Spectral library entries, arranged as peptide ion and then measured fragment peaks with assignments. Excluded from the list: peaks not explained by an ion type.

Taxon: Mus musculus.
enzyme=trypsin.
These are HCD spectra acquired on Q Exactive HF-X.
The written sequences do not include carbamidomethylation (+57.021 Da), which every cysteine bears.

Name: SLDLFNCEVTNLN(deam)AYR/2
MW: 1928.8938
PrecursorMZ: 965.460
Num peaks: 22
120.081 342 Imm-F
136.076 270 Imm-Y
173.128 274 a2
175.120 315 y1
201.124 378 b2
229.119 138 internal LD
316.151 999 b3
338.184 150 y2
401.239 112 a4
409.221 265 y3
429.236 168 b4
524.246 203 y4
576.299 111 b5
637.330 168 y5
751.375 241 y6
852.421 667 y7
951.489 365 y8
1062.516 92 y9-H2O
1080.541 255 y9
1240.578 425 y10
1354.611 598 y11
1501.675 253 y12
Match confidence: almost certain, 99%